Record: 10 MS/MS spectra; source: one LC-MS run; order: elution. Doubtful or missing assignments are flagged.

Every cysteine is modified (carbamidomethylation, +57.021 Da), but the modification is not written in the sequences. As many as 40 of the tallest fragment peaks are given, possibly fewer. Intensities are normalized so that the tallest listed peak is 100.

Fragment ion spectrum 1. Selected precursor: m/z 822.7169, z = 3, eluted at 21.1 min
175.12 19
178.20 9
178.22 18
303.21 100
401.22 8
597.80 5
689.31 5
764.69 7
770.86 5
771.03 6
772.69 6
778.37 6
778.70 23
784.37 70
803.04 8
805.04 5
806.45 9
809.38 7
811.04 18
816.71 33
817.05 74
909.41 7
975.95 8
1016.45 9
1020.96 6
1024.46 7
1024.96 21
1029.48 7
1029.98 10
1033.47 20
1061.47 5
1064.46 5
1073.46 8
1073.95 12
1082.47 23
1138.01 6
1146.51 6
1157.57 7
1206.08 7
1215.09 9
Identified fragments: 175.12 [y1], 303.21 [y2], 806.45 [y7], 1029.48 [y17++], 784.37 [y19+++], 909.41 [b7], 1024.96 [b17++], 1082.47 [b18++], 1146.51 [b19++], 401.22 [y3-NH3], 770.86 [y13-NH3++], 1020.96 [y17-NH3++], 1016.45 [b17-NH3++], 1073.46 [b18-H2O++], 1073.95 [b18-NH3++], 1138.01 [b19-NH3++], 816.71 [parent-H2O+++], 817.05 [parent-NH3+++], 1029.98 [y17++ isotope]
Proposed peptides:
#1 DHRHPHEPHEHGRPPPPDKR with a calcium ion in place of two protons (+37.947 Da) (unlocalised) (40%)

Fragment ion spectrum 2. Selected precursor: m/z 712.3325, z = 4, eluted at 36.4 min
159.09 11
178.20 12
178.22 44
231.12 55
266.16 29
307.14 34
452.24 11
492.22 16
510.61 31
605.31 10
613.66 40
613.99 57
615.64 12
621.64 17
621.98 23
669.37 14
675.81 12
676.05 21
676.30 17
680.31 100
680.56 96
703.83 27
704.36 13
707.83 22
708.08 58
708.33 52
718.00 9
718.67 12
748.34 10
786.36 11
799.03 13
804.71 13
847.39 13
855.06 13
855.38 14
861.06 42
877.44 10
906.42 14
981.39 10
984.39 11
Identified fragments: 307.14 [y2], 492.22 [y4], 605.31 [y5], 510.61 [y13+++], 613.66 [y16+++], 718.00 [y18+++], 799.03 [y20+++], 861.06 [y21+++], 680.31 [y22++++], 266.16 [b2], 452.24 [b3], 804.71 [b20+++], 847.39 [b21+++], 707.83 [parent-H2O++++], 708.08 [parent-NH3++++], 159.09 [imm(W)], 613.99 [y16+++ isotope], 680.56 [y22++++ isotope], 708.33 [parent-NH3++++ isotope]
Proposed peptides:
#1 KHWNECEPPDSRRPSEIVIGQCK and an aluminium ion in place of three protons (+23.958 Da), position not fixed by the fragments (40%)

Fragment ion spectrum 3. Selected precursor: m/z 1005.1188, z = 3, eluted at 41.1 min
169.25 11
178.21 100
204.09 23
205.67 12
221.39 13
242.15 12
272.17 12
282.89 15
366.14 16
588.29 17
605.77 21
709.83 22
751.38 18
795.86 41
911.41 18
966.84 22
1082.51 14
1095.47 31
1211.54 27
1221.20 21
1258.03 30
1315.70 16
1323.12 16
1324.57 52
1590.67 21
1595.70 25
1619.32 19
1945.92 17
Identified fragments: 272.17 [y2], 751.38 [y6], 911.41 [y7], 605.77 [y9++], 1324.57 [y11], 1595.70 [y14], 1258.03 [y21++], 242.15 [b3], 709.83 [b12++], 1590.67 [b14], 795.86 [b14++], 1095.47 [y8-H2O]
Proposed peptides:
#1 AGLEKNYCRNPDGDVGGPW(ox)CYTTNPR (35%)
#2 AGLEKNYCRNPDGDVGGP(ox)WCYTTNPR (5%)

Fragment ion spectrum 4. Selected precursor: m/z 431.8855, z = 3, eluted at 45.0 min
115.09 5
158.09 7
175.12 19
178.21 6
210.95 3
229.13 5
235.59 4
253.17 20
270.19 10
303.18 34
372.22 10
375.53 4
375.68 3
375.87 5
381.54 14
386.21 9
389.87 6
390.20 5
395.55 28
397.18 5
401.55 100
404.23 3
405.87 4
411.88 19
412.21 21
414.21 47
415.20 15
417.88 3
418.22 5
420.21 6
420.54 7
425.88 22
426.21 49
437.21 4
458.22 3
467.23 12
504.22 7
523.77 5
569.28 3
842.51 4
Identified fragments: 175.12 [y1], 303.18 [y3], 235.59 [y4++], 270.19 [b2], 158.09 [y1-NH3], 229.13 [y2-NH3], 504.22 [y9-NH3++], 253.17 [b2-NH3], 412.21 [b3-H2O], 404.23 [b7-NH3++], 425.88 [parent-H2O+++], 426.21 [parent-NH3+++]
Proposed peptides:
#1 LRCLAPLEGAR with a calcium ion in place of two protons (+37.947 Da); the site is not settled (40%)

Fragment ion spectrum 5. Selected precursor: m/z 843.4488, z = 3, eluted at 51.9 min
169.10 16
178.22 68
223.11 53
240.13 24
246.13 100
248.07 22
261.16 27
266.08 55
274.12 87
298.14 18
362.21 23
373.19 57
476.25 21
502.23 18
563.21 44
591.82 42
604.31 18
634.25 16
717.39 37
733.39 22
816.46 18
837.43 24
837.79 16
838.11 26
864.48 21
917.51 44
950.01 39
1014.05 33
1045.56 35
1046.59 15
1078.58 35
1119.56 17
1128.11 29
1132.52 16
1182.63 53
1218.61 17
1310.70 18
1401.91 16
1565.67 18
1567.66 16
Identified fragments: 261.16 [y3], 362.21 [y4], 476.25 [y5], 604.31 [y6], 717.39 [y7], 816.46 [y8], 917.51 [y9], 1045.56 [y10], 1182.63 [y11], 591.82 [y11++], 1310.70 [y12], 950.01 [y18++], 1014.05 [y19++], 1078.58 [y20++], 1128.11 [y21++], 274.12 [b2], 373.19 [b3], 502.23 [b4], 1119.56 [b10], 1218.61 [b11], 733.39 [b13-H2O++], 246.13 [a2], 837.43 [parent-H2O+++]
Proposed peptides:
#1 CLVEKGDVAFVKHQTVLQNTGGK (75%)

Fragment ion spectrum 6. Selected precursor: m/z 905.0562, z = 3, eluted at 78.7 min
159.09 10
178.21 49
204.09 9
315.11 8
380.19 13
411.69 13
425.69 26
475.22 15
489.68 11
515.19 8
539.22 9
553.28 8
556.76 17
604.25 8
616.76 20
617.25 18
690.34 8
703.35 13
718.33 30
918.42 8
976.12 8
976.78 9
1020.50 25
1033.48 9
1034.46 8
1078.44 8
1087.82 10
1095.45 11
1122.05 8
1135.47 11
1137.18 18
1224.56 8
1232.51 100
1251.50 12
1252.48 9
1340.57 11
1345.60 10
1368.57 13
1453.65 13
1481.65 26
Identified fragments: 718.33 [y5], 918.42 [y7], 1078.44 [y8], 1135.47 [y9], 1232.51 [y10], 616.76 [y10++], 1345.60 [y11], 1368.57 [b12], 1481.65 [b13], 604.25 [y4-NH3], 489.68 [b8-H2O++], 539.22 [b9-H2O++], 1251.50 [b11-H2O], 1252.48 [b11-NH3], 1340.57 [a12], 1453.65 [a13], 315.11 [PCG internal], 515.19 [PGCAE internal], 159.09 [imm(W)]
Proposed peptides:
#1 RDPCGCYSVSSVLPGCAEPW(diox)NNR (35%)

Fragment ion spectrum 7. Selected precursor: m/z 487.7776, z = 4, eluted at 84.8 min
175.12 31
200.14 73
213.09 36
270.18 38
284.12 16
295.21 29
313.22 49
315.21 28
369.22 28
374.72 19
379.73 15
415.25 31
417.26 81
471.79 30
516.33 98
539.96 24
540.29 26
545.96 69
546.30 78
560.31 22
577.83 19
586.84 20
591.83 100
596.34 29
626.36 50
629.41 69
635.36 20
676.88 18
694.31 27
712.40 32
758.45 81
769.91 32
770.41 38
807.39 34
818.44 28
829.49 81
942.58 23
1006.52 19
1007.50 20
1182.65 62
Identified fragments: 175.12 [y1], 417.26 [y3], 516.33 [y4], 629.41 [y5], 315.21 [y5++], 758.45 [y6], 379.73 [y6++], 829.49 [y7], 415.25 [y7++], 942.58 [y8], 471.79 [y8++], 577.83 [y10++], 626.36 [y11++], 676.88 [y12++], 712.40 [y13++], 769.91 [y14++], 818.44 [y15++], 545.96 [y15+++], 200.14 [b2], 313.22 [b3], 596.34 [b6], 1006.52 [b10], 560.31 [b11++], 295.21 [b3-H2O], 213.09 [PD internal], 284.12 [PDA internal], 546.30 [y15+++ isotope], 770.41 [y14++ isotope]
Proposed peptides:
#1 AKLPDATPT(-h2o)ELAELVNKR (40%)
#2 AKLPDAT(-h2o)PTELAELVNKR (25%)
#3 AKLPDATPTE(-h2o)LAELVNKR (20%)

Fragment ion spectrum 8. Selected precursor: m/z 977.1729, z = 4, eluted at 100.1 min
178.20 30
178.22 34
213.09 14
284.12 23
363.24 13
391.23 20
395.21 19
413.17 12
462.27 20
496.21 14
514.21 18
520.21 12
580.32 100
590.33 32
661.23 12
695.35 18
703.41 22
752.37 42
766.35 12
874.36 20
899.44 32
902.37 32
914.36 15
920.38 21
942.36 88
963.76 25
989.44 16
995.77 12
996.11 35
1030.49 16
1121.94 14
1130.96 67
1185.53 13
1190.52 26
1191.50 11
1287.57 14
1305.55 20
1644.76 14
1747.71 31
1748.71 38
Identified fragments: 395.21 [y3], 580.32 [y5], 963.76 [y26+++], 996.11 [y27+++], 920.38 [b10], 661.23 [b7-H2O], 902.37 [b10-H2O], 391.23 [PPPV internal], 462.27 [PPPVA internal], 590.33 [PPPVAQ internal]
Proposed peptides:
#1 CSGTEGSVAAPPPVAQLPDAETPSEEDCMFGNGKGYR + an aluminium ion in place of three protons (+23.958 Da) (site open) (40%)

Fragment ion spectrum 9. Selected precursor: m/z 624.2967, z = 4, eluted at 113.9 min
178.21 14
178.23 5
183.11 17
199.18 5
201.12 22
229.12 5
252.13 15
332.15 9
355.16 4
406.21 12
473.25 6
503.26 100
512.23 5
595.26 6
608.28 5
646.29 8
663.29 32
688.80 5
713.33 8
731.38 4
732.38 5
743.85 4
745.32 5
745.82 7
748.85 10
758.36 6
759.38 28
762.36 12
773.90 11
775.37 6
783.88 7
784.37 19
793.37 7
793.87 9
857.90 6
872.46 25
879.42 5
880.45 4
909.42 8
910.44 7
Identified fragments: 406.21 [y4], 503.26 [y5], 252.13 [y5++], 663.29 [y6], 332.15 [y6++], 762.36 [y7], 909.42 [y8], 688.80 [y13++], 229.12 [b2], 793.37 [b16++], 745.32 [y7-NH3], 355.16 [b4-H2O], 759.38 [b8-H2O], 872.46 [b9-H2O], 713.33 [b14-H2O++], 748.85 [b15-H2O++], 784.37 [b16-H2O++], 857.90 [b17-H2O++], 201.12 [a2], 793.87 [b16++ isotope]
Proposed peptides:
#1 EVGSPHGIILDSVDAAFVCPGSSR with an aluminium ion in place of three protons (+23.958 Da) (unlocalised) (40%)

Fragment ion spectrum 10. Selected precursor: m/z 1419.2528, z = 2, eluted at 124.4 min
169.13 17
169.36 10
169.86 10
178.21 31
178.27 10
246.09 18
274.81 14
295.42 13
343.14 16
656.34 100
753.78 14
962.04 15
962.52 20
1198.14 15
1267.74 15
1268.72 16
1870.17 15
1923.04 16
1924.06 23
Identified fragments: 656.34 [y5], 1923.04 [y16], 962.04 [y16++], 1198.14 [y20++], 246.09 [b2], 343.14 [b3], 1924.06 [y16 isotope]
Proposed peptides:
#1 MNPVPDLFPPNFKSQLQKVPPEWK picked at isotope +1 (60%)

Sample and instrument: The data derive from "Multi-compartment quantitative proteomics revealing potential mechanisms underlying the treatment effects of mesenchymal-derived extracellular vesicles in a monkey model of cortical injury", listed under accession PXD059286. The material is from Macaca mulatta. Conditions of this sample: material: depleted plasma; health: cortical injury of primary motor cortex; time: 14 days after injury (before second infusion). Proteolytic enzyme: trypsin. MS2 spectra: HCD, acquired on Orbitrap Fusion Lumos.